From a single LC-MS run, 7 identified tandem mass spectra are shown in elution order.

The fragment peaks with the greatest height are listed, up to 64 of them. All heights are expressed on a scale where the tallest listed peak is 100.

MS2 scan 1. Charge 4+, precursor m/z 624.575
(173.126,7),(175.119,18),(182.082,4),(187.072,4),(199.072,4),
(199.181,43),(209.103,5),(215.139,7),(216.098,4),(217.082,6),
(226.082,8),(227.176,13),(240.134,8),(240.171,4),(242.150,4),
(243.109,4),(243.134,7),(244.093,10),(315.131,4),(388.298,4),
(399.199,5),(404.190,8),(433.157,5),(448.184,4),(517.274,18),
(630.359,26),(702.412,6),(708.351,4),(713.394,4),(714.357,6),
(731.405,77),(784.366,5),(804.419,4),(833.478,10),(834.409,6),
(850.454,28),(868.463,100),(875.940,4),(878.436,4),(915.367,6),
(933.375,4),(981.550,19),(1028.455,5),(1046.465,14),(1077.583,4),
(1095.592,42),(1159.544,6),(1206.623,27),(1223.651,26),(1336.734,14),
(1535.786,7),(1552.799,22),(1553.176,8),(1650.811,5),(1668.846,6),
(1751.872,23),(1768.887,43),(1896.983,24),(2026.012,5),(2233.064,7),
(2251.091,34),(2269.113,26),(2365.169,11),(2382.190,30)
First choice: ILENEKTDSEIQNLHTLLNDR (99%)
Ion assignments:
(173.126,7) "n/a",(175.119,18) "y_1",(182.082,4) "n/a",(187.072,4) "n/a",(199.072,4) "internal TD-18",
(199.181,43) "a_2",(209.103,5) "n/a",(215.139,7) "internal TL",(216.098,4) "internal EN-28",(217.082,6) "internal TD",
(226.082,8) "internal EN-18",(227.176,13) "b_2",(240.134,8) "n/a",(240.171,4) "n/a",(242.150,4) "internal IQ",
(243.109,4) "internal QN",(243.134,7) "internal LE",(244.093,10) "internal EN",(315.131,4) "n/a",(388.298,4) "n/a",
(399.199,5) "n/a",(404.190,8) "y_3",(433.157,5) "internal TDSE",(448.184,4) "n/a",(517.274,18) "y_4",
(630.359,26) "y_5",(702.412,6) "n/a",(708.351,4) "n/a",(713.394,4) "y_6-18",(714.357,6) "n/a",
(731.405,77) "y_6",(784.366,5) "n/a",(804.419,4) "n/a",(833.478,10) "n/a",(834.409,6) "n/a",
(850.454,28) "y_7-18",(868.463,100) "y_7",(875.940,4) "y_15-18^2",(878.436,4) "n/a",(915.367,6) "n/a",
(933.375,4) "n/a",(981.550,19) "y_8",(1028.455,5) "n/a",(1046.465,14) "n/a",(1077.583,4) "y_9-18",
(1095.592,42) "y_9",(1159.544,6) "b_10",(1206.623,27) "y_10-17",(1223.651,26) "y_10",(1336.734,14) "y_11",
(1535.786,7) "y_13-17",(1552.799,22) "y_13",(1553.176,8) "n/a",(1650.811,5) "y_14-17",(1668.846,6) "n/a",
(1751.872,23) "y_15-17",(1768.887,43) "y_15",(1896.983,24) "y_16",(2026.012,5) "y_17",(2233.064,7) "n/a",
(2251.091,34) "y_19-18",(2269.113,26) "y_19",(2365.169,11) "y_20-17",(2382.190,30) "y_20"

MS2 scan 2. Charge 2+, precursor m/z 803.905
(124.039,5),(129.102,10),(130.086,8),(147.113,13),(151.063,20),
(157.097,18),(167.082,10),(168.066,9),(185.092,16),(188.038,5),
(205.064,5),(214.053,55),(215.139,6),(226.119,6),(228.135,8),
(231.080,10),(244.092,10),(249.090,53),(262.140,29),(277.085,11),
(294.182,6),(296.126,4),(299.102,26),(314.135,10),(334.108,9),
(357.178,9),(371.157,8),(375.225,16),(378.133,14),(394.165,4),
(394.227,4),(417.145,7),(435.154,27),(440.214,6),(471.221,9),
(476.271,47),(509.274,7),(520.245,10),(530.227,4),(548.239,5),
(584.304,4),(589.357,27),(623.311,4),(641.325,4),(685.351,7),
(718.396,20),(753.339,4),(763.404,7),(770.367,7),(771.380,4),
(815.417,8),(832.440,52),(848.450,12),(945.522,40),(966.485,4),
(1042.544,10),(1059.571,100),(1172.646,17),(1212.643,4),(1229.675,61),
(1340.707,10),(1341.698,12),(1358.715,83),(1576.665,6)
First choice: TM(ox)EGINLNELTLDK (99%)
Ion assignments:
(124.039,5) "n/a",(129.102,10) "y_1-18",(130.086,8) "y_1-17",(147.113,13) "y_1",(151.063,20) "n/a",
(157.097,18) "n/a",(167.082,10) "n/a",(168.066,9) "n/a",(185.092,16) "b_2-64",(188.038,5) "n/a",
(205.064,5) "n/a",(214.053,55) "n/a",(215.139,6) "internal LT",(226.119,6) "n/a",(228.135,8) "internal IN",
(231.080,10) "b_2-18",(244.092,10) "internal NE",(249.090,53) "b_2",(262.140,29) "y_2",(277.085,11) "internal M(ox)E",
(294.182,6) "n/a",(296.126,4) "n/a",(299.102,26) "n/a",(314.135,10) "b_3-64",(334.108,9) "internal M(ox)EG",
(357.178,9) "internal LNE",(371.157,8) "b_4-64",(375.225,16) "y_3",(378.133,14) "b_3",(394.165,4) "n/a",
(394.227,4) "n/a",(417.145,7) "b_4-18",(435.154,27) "b_4",(440.214,6) "n/a",(471.221,9) "internal NLNE",
(476.271,47) "y_4",(509.274,7) "n/a",(520.245,10) "a_5",(530.227,4) "b_5-18",(548.239,5) "b_5",
(584.304,4) "n/a",(589.357,27) "y_5",(623.311,4) "n/a",(641.325,4) "n/a",(685.351,7) "n/a",
(718.396,20) "y_6",(753.339,4) "n/a",(763.404,7) "n/a",(770.367,7) "n/a",(771.380,4) "n/a",
(815.417,8) "y_7-17",(832.440,52) "y_7",(848.450,12) "n/a",(945.522,40) "y_8",(966.485,4) "n/a",
(1042.544,10) "y_9-17",(1059.571,100) "y_9",(1172.646,17) "y_10",(1212.643,4) "y_11-17",(1229.675,61) "y_11",
(1340.707,10) "y_12-18",(1341.698,12) "y_12-17",(1358.715,83) "y_12",(1576.665,6) "n/a"

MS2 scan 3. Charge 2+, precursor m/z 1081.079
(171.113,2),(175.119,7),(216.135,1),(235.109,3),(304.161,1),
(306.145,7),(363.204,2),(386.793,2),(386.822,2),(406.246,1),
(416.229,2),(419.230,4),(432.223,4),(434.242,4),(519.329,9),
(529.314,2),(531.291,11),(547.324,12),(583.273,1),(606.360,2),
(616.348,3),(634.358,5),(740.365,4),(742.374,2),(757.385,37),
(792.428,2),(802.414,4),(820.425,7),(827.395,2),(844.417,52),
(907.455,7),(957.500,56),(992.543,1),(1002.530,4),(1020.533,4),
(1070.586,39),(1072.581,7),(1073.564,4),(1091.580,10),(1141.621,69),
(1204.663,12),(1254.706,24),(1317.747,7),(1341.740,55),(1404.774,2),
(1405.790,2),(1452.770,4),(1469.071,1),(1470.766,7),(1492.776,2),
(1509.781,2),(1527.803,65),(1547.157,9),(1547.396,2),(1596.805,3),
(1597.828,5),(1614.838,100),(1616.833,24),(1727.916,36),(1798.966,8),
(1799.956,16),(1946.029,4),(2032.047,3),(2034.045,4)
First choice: KSFALSGESLAILSPEVQER (99%)
Ion assignments:
(171.113,2) "n/a",(175.119,7) "y_1",(216.135,1) "b_2",(235.109,3) "internal SF",(304.161,1) "y_2",
(306.145,7) "internal SFA",(363.204,2) "b_3",(386.793,2) "n/a",(386.822,2) "n/a",(406.246,1) "a_4",
(416.229,2) "b_4-18",(419.230,4) "internal SFAL",(432.223,4) "y_3",(434.242,4) "b_4",(519.329,9) "a_5",
(529.314,2) "b_5-18",(531.291,11) "y_4",(547.324,12) "b_5",(583.273,1) "internal PEVQE",(606.360,2) "a_6",
(616.348,3) "b_6-18",(634.358,5) "b_6",(740.365,4) "y_6-17",(742.374,2) "n/a",(757.385,37) "y_6",
(792.428,2) "a_8",(802.414,4) "b_8-18",(820.425,7) "b_8",(827.395,2) "y_7-17",(844.417,52) "y_7",
(907.455,7) "b_9",(957.500,56) "y_8",(992.543,1) "a_10",(1002.530,4) "b_10-18",(1020.533,4) "b_10",
(1070.586,39) "y_9",(1072.581,7) "n/a",(1073.564,4) "b_11-18",(1091.580,10) "b_11",(1141.621,69) "y_10",
(1204.663,12) "b_12",(1254.706,24) "y_11",(1317.747,7) "b_13",(1341.740,55) "y_12",(1404.774,2) "b_14",
(1405.790,2) "n/a",(1452.770,4) "y_13-18",(1469.071,1) "n/a",(1470.766,7) "n/a",(1492.776,2) "n/a",
(1509.781,2) "y_14-18",(1527.803,65) "y_14",(1547.157,9) "n/a",(1547.396,2) "n/a",(1596.805,3) "n/a",
(1597.828,5) "n/a",(1614.838,100) "y_15",(1616.833,24) "n/a",(1727.916,36) "y_16",(1798.966,8) "y_17",
(1799.956,16) "y_17 isotope",(1946.029,4) "y_18",(2032.047,3) "n/a",(2034.045,4) "n/a"

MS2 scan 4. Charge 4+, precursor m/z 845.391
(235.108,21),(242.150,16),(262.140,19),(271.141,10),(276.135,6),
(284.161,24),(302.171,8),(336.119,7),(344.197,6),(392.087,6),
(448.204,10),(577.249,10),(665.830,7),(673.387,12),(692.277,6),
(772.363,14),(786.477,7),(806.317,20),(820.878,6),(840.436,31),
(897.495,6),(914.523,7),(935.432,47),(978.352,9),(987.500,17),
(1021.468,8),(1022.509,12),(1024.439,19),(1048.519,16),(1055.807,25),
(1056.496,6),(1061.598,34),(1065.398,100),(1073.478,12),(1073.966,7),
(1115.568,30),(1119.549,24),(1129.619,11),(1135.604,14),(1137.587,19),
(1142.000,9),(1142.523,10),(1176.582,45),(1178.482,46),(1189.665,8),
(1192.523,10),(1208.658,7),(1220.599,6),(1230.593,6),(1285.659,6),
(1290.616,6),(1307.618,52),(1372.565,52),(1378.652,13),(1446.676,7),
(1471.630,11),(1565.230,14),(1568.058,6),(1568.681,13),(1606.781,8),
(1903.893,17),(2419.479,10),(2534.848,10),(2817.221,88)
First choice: TLSFLGYDVTHVMNITDVGHLSGDNDEGEDK (90%)
Ion assignments:
(235.108,21) "n/a",(242.150,16) "n/a",(262.140,19) "y_2",(271.141,10) "n/a",(276.135,6) "n/a",
(284.161,24) "b_3-18",(302.171,8) "b_3",(336.119,7) "internal GYD",(344.197,6) "n/a",(392.087,6) "n/a",
(448.204,10) "y_4",(577.249,10) "y_5",(665.830,7) "n/a",(673.387,12) "n/a",(692.277,6) "y_6",
(772.363,14) "n/a",(786.477,7) "n/a",(806.317,20) "y_7",(820.878,6) "n/a",(840.436,31) "n/a",
(897.495,6) "n/a",(914.523,7) "n/a",(935.432,47) "n/a",(978.352,9) "n/a",(987.500,17) "n/a",
(1021.468,8) "n/a",(1022.509,12) "n/a",(1024.439,19) "n/a",(1048.519,16) "n/a",(1055.807,25) "n/a",
(1056.496,6) "n/a",(1061.598,34) "n/a",(1065.398,100) "y_10",(1073.478,12) "n/a",(1073.966,7) "n/a",
(1115.568,30) "n/a",(1119.549,24) "n/a",(1129.619,11) "n/a",(1135.604,14) "n/a",(1137.587,19) "n/a",
(1142.000,9) "n/a",(1142.523,10) "n/a",(1176.582,45) "n/a",(1178.482,46) "y_11",(1189.665,8) "n/a",
(1192.523,10) "n/a",(1208.658,7) "n/a",(1220.599,6) "b_23-18^2",(1230.593,6) "n/a",(1285.659,6) "n/a",
(1290.616,6) "n/a",(1307.618,52) "n/a",(1372.565,52) "y_13",(1378.652,13) "n/a",(1446.676,7) "n/a",
(1471.630,11) "y_14",(1565.230,14) "n/a",(1568.058,6) "n/a",(1568.681,13) "n/a",(1606.781,8) "n/a",
(1903.893,17) "n/a",(2419.479,10) "n/a",(2534.848,10) "n/a",(2817.221,88) "y_26"

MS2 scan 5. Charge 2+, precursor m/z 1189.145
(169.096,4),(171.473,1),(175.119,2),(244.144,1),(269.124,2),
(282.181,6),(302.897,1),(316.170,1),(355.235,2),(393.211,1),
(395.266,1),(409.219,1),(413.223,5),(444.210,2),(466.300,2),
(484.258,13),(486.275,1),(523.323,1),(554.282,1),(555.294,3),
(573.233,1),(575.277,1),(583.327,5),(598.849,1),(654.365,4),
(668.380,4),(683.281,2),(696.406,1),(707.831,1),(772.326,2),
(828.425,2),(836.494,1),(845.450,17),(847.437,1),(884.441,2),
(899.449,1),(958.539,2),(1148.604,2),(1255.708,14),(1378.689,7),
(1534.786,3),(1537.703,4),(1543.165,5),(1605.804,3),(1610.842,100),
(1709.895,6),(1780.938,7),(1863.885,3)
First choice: IAPALMAVPEEPLSLPPIEFSR (90%)
Ion assignments:
(169.096,4) "internal AP",(171.473,1) "n/a",(175.119,2) "y_1",(244.144,1) "y_2-18",(269.124,2) "n/a",
(282.181,6) "b_3",(302.897,1) "n/a",(316.170,1) "internal ALM",(355.235,2) "n/a",(393.211,1) "n/a",
(395.266,1) "n/a",(409.219,1) "y_3",(413.223,5) "internal PALM",(444.210,2) "n/a",(466.300,2) "b_5",
(484.258,13) "internal PALMA",(486.275,1) "n/a",(523.323,1) "n/a",(554.282,1) "n/a",(555.294,3) "n/a",
(573.233,1) "n/a",(575.277,1) "n/a",(583.327,5) "internal PALMAV",(598.849,1) "n/a",(654.365,4) "n/a",
(668.380,4) "b_7",(683.281,2) "n/a",(696.406,1) "n/a",(707.831,1) "n/a",(772.326,2) "n/a",
(828.425,2) "y_7-17",(836.494,1) "n/a",(845.450,17) "y_7",(847.437,1) "n/a",(884.441,2) "n/a",
(899.449,1) "n/a",(958.539,2) "y_8",(1148.604,2) "n/a",(1255.708,14) "y_11",(1378.689,7) "n/a",
(1534.786,3) "n/a",(1537.703,4) "n/a",(1543.165,5) "n/a",(1605.804,3) "n/a",(1610.842,100) "y_14",
(1709.895,6) "y_15",(1780.938,7) "y_16",(1863.885,3) "n/a"

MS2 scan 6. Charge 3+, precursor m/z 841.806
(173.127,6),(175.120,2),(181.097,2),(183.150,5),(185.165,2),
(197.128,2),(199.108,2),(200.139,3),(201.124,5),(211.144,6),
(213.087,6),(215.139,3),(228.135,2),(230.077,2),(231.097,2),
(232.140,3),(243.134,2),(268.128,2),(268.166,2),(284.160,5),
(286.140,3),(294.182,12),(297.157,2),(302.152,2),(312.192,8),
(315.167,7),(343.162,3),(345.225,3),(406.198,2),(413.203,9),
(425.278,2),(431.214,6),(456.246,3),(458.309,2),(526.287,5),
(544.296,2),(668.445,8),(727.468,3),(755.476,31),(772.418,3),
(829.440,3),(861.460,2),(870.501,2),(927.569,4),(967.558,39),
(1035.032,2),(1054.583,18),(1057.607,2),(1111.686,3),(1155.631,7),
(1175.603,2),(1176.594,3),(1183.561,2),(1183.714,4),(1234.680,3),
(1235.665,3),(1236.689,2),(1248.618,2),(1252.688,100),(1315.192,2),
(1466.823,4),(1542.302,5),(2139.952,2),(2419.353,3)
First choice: SLTEIVGFPITLPTSPDSPLIIGR (99%)
Ion assignments:
(173.127,6) "a_2",(175.120,2) "y_1",(181.097,2) "internal PT-18",(183.150,5) "internal PI-28",(185.165,2) "n/a",
(197.128,2) "internal LT-18",(199.108,2) "internal PT",(200.139,3) "n/a",(201.124,5) "b_2",(211.144,6) "internal PI",
(213.087,6) "internal PD",(215.139,3) "internal LT",(228.135,2) "n/a",(230.077,2) "n/a",(231.097,2) "internal TE",
(232.140,3) "y_2",(243.134,2) "internal EI",(268.128,2) "internal PTS-18",(268.166,2) "n/a",(284.160,5) "b_3-18",
(286.140,3) "internal PTS",(294.182,12) "internal PIT-18",(297.157,2) "n/a",(302.152,2) "internal GFP",(312.192,8) "internal PIT",
(315.167,7) "n/a",(343.162,3) "n/a",(345.225,3) "y_3",(406.198,2) "n/a",(413.203,9) "b_4-18",
(425.278,2) "internal PITL",(431.214,6) "b_4",(456.246,3) "n/a",(458.309,2) "y_4",(526.287,5) "b_5-18",
(544.296,2) "b_5",(668.445,8) "y_6",(727.468,3) "n/a",(755.476,31) "y_7",(772.418,3) "n/a",
(829.440,3) "b_8-18",(861.460,2) "n/a",(870.501,2) "y_8",(927.569,4) "n/a",(967.558,39) "y_9",
(1035.032,2) "n/a",(1054.583,18) "y_10",(1057.607,2) "n/a",(1111.686,3) "n/a",(1155.631,7) "y_11",
(1175.603,2) "n/a",(1176.594,3) "n/a",(1183.561,2) "n/a",(1183.714,4) "n/a",(1234.680,3) "y_12-18",
(1235.665,3) "y_12-17",(1236.689,2) "n/a",(1248.618,2) "n/a",(1252.688,100) "y_12",(1315.192,2) "n/a",
(1466.823,4) "y_14",(1542.302,5) "n/a",(2139.952,2) "n/a",(2419.353,3) "y_23-17"

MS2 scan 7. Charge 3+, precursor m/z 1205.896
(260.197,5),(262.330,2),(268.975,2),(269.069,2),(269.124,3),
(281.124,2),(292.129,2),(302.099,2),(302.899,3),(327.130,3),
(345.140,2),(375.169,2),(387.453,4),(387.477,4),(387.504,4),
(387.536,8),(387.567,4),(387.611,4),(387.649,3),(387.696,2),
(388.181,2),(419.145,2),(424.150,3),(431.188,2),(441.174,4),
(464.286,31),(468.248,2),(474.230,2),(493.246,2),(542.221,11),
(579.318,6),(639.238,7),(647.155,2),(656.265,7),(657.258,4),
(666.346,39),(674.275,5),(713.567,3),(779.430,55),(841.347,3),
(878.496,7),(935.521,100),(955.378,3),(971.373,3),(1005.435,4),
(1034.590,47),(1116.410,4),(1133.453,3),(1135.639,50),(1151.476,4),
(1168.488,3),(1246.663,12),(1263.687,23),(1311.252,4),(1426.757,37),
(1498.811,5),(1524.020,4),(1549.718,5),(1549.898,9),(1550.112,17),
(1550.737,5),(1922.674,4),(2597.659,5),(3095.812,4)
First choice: ENTNTNPSFYSLFNSTDDAAYQTVGVLSDGFLK (90%)
Ion assignments:
(260.197,5) "y_2",(262.330,2) "n/a",(268.975,2) "n/a",(269.069,2) "n/a",(269.124,3) "n/a",
(281.124,2) "n/a",(292.129,2) "internal YQ",(302.099,2) "internal DDA",(302.899,3) "n/a",(327.130,3) "b_3-18",
(345.140,2) "b_3",(375.169,2) "n/a",(387.453,4) "n/a",(387.477,4) "n/a",(387.504,4) "n/a",
(387.536,8) "n/a",(387.567,4) "n/a",(387.611,4) "n/a",(387.649,3) "n/a",(387.696,2) "n/a",
(388.181,2) "n/a",(419.145,2) "internal STDD",(424.150,3) "n/a",(431.188,2) "internal NTNT",(441.174,4) "b_4-18",
(464.286,31) "y_4",(468.248,2) "n/a",(474.230,2) "n/a",(493.246,2) "n/a",(542.221,11) "b_5-18",
(579.318,6) "y_5",(639.238,7) "n/a",(647.155,2) "n/a",(656.265,7) "b_6-18",(657.258,4) "n/a",
(666.346,39) "y_6",(674.275,5) "b_6",(713.567,3) "n/a",(779.430,55) "y_7",(841.347,3) "n/a",
(878.496,7) "y_8",(935.521,100) "y_9",(955.378,3) "n/a",(971.373,3) "n/a",(1005.435,4) "b_9",
(1034.590,47) "y_10",(1116.410,4) "n/a",(1133.453,3) "n/a",(1135.639,50) "y_11",(1151.476,4) "b_10-17",
(1168.488,3) "b_10",(1246.663,12) "y_12-17",(1263.687,23) "y_12",(1311.252,4) "n/a",(1426.757,37) "y_13",
(1498.811,5) "n/a",(1524.020,4) "n/a",(1549.718,5) "n/a",(1549.898,9) "n/a",(1550.112,17) "n/a",
(1550.737,5) "n/a",(1922.674,4) "n/a",(2597.659,5) "n/a",(3095.812,4) "n/a"

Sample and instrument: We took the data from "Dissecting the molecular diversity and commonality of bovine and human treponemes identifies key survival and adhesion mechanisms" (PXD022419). Experimental condition: organism: Treponema phagedenis; material: cell pellet. enzyme=trypsin. Measurements were performed with Q Exactive as the instrument.